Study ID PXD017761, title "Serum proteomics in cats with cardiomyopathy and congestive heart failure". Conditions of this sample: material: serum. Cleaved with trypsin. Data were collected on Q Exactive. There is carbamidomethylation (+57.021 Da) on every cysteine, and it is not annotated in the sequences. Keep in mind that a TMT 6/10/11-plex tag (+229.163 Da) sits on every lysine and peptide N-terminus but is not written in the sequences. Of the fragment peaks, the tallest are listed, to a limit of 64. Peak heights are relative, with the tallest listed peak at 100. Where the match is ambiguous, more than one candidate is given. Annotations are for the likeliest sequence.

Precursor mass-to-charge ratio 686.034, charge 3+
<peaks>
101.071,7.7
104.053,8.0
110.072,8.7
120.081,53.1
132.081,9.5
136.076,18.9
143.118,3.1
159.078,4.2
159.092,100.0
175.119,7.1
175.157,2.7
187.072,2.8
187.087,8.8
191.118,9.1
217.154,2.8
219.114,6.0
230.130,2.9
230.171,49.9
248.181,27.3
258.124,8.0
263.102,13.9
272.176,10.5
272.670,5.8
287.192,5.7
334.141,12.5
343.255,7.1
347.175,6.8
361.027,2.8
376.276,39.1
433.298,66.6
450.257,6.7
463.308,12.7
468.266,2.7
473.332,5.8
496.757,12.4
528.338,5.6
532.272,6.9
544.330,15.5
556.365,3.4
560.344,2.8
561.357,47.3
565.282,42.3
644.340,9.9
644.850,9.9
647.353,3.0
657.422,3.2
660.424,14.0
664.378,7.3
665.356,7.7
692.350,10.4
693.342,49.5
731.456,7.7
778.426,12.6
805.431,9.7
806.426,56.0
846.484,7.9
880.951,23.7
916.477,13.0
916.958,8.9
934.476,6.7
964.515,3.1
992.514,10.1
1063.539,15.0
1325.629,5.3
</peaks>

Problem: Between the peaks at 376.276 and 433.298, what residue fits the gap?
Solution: The difference is 57.022, which corresponds to glycine (G), residue mass 57.021.

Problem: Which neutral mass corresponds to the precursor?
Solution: 2055.080 Da, found by subtracting 1.00728 from the m/z and multiplying the difference by 3.

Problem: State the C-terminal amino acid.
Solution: The residue is lysine (K).

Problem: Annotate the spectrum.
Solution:
- y1, 376.276
- y2, 433.298
- y2++, 217.154
- y3, 561.357
- y4, 660.424
- y5, 731.456
- y6, 846.484
- b1, 287.192
- b2, 450.257
- b3, 565.282
- b4, 693.342
- b5, 806.426
- b6, 992.514
- b7, 1063.539
- b9, 1325.629
- y3-NH3, 544.330
- y3-NH3++, 272.670
- a5, 778.426
- a6, 964.515
- DA-CO internal, 159.078
- DA internal, 187.072
- AF-CO internal, 191.118
- AF internal, 219.114
- WA-CO internal, 230.130
- WA internal, 258.124
- FD internal, 263.102
- AFD internal, 334.141
- Q immonium, 101.071
- F immonium, 120.081
- Y immonium, 136.076
- W immonium, 159.092
- whole tag, 230.171

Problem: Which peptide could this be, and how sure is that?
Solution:
1) GYN(+0.98)QLWAFDAVQGK: high

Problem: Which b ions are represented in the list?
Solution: b1, b2, b3, b4, b5, b6, b7 and b9.

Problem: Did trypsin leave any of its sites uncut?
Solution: Missed cleavages: none.

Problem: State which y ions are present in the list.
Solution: y1, y2, y3, y4, y5 and y6.

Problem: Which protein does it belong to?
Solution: Protein AMBP (AMBP, E1CJT2), residues 298 to 311.